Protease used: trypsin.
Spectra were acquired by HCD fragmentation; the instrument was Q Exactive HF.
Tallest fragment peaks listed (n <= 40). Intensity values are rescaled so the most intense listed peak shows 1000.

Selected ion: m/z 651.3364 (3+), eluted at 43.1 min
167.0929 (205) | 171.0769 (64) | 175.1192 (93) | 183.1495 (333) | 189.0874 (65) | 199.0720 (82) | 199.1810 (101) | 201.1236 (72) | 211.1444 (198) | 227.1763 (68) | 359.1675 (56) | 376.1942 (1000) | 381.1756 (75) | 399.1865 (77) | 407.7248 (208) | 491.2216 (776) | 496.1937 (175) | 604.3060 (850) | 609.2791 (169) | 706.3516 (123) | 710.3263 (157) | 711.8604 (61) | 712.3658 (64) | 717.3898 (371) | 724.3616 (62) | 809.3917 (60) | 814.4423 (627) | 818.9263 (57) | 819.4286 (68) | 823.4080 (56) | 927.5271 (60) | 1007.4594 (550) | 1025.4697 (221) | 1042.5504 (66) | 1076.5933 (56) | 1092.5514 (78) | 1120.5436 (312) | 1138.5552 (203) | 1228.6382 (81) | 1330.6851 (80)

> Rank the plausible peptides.
ESVTLH(cam)WDLPLIDGGSR
Match confidence: fairly high

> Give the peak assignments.
y(1) = 175.12 | y(4) = 376.19 | y(5) = 491.22 | y(6) = 604.31 | y(7) = 717.39 | y(8) = 814.44 | y(8) 2+ = 407.72 | y(9) = 927.53 | y(10) = 1042.55 | y(11) = 1228.64 | y(12) 2+ = 711.86 | y(14) 2+ = 818.93 | b(6) = 724.36 | b(8) = 1025.47 | b(9) = 1138.56 | y(4)-NH3 = 359.17 | b(2)-H2O = 199.07 | b(4)-H2O = 399.19 | b(6)-H2O = 706.35 | b(8)-H2O = 1007.46 | b(9)-H2O = 1120.54 | b(11)-H2O = 1330.69 | a(2) = 189.09 | internal LP-CO = 183.15 | internal LI-CO = 199.18 | internal VT = 201.12 | internal LP = 211.14 | internal LI = 227.18 | internal H(cam)WD = 496.19 | internal LH(cam)WD = 609.28 | y(12) 2+ 13C = 712.37 | y(14) 2+ 13C = 819.43

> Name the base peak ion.
Peak m/z 376.1942 -> y(4): the last 4 residues (GGSR), charge 1+.

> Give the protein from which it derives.
Titin (A0A480SN35), residues 15657 to 15673 (shared; other genes: 19).

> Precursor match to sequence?
The m/z should be 651.3339 in theory, so the error is +3.8 ppm.